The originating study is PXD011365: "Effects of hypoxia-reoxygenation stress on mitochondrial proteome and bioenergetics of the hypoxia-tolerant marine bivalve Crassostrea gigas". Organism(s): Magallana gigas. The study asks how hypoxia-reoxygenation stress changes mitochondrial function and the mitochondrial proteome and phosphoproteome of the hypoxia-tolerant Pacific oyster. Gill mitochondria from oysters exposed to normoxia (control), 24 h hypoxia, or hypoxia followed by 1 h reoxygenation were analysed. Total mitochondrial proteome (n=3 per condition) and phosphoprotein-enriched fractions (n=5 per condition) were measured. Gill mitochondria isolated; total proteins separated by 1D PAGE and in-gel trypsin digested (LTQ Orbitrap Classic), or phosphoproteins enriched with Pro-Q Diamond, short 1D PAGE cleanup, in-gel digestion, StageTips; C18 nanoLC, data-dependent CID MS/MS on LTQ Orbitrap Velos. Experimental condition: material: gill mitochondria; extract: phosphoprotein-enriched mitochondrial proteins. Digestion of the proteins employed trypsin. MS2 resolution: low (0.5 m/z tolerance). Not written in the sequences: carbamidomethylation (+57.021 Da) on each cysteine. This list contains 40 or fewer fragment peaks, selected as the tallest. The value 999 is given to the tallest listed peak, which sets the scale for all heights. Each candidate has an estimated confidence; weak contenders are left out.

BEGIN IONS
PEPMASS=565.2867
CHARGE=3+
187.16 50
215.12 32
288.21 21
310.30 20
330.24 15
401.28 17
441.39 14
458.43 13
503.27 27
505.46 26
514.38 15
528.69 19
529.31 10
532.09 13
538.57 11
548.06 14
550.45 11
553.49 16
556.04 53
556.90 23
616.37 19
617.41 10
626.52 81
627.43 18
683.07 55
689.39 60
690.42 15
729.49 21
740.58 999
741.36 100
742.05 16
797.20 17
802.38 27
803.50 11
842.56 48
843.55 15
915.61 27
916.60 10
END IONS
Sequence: TIDIEIFDSMKPER
Assignment confidence: very high, 99%
Monoisotopic mass: 1692.8393 Da
Matched intensity: 65%
Bond coverage: 5 of 13
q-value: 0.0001
Measured neutral mass: 1692.838 Da
Fragment matches:
740.58  y12^2+
626.52  y10^2+
683.07  y11^2+
187.16  a2
215.12  b2
505.46  y8^2+
288.21  y7^3+
729.49  y6-H2O